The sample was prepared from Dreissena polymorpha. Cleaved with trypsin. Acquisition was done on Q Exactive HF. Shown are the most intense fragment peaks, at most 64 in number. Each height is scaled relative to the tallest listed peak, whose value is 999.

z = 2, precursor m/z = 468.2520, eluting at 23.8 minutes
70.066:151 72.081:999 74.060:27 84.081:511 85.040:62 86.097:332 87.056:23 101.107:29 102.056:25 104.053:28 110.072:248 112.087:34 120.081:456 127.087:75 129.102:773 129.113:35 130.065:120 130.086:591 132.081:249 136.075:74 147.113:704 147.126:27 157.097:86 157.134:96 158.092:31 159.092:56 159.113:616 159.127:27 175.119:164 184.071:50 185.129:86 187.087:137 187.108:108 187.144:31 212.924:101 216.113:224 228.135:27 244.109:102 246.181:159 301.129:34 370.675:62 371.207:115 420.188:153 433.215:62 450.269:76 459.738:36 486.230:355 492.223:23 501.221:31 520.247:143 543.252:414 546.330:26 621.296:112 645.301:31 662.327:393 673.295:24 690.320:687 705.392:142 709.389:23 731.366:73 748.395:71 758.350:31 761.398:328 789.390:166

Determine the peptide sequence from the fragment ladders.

Since the precursor at m/z 468.2520 has charge 2+, its neutral mass is 934.489 Da.

y series (read from the C-terminus; start 19.018, water plus a proton):
y1 147.113: +128.095 = K
y2 246.181: +99.068 = V
y4 450.269: +204.088 = a mass that would fit F + G
Subtracting the last y ion from MH+: 485.23 = a stretch of undetermined residues

b series, read from the N-terminus, beginning at a proton (1.007):
b? 371.207: +370.200 = a stretch of undetermined residues
b? 486.230: +115.023 = D
b? 543.252: +57.022 = G
b? 690.320: +147.068 = F
b? 789.390: +99.070 = V
From the end of the b ladder to the whole peptide (MH+, less water): 128.10 = K

Sequence with mass gaps: <370.200>DGFVK.

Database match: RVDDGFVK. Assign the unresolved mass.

RVD weighs 370.196, for the gap of 370.200.
Peptide mass: 934.487 Da (calculated).

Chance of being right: 0.95
Annotated peaks: 72.081: Imm-V | 129.102: y1-18 | 147.113: y1 | 690.320: b6 | 130.086: y1-17 | 84.081: Imm-K-17 | 120.081: Imm-F | 543.252: b5 | 662.327: a6 | 486.230: b4 | 761.398: a7 | 789.390: b7 | 246.181: y2 | 371.207: b3 | 450.269: y4 | 459.738: p-17^2+ | 129.113: a1 | 112.087: Imm-R-17 | 101.107: Imm-K | 673.295: b6-17
Apparently also in the isolation window: GWGVAGDHTSGGGSR, charge 3, m/z 467.55; its peaks: 175.119: y1 | 244.109: b2 | 301.129: b3 | 433.215: y5 | 520.247: y6 | 621.296: y7 | 758.350: y8